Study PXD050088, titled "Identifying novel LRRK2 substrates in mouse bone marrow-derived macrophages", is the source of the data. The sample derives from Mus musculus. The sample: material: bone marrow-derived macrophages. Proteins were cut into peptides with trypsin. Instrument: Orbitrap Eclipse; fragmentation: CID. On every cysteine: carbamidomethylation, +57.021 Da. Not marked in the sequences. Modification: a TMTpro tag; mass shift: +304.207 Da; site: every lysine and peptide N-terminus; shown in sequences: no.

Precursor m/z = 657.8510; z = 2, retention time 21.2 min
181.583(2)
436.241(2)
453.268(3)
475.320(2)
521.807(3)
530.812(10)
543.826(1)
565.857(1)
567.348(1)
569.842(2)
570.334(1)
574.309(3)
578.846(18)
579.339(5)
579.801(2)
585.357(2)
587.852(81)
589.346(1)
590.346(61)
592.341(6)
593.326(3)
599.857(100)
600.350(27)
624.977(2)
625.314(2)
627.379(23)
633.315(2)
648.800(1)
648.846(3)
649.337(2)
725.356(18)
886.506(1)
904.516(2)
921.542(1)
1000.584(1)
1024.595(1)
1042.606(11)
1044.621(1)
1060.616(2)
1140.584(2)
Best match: GLDS(+79.97)ARRR
Match probability: 0.99
Mods: phosphorylation on S4; Chemical formula: C44[13C]7H93N18[15N]2O18P; Precursor error: -1.2 ppm; Explained intensity: 30%; Backbone bonds with an ion: 3 of 7; Source protein: Coronin-1A (Coro1a, O89053); Taxon: Mus musculus; Precursor neutral mass: 1313.687 Da; Residues the ladder does not order: G1-L2, S4-R7
Explained peaks:
- 725.36: y5
- 475.32: b2
- 590.35: b3
- 1140.58: b7
- 627.38: y5-H3PO4
- 886.51: b6-H3PO4
- 1042.61: b7-H3PO4
- 521.81: b7-H3PO4++
- 648.85: precursor-H2O++
- 649.34: precursor-NH3++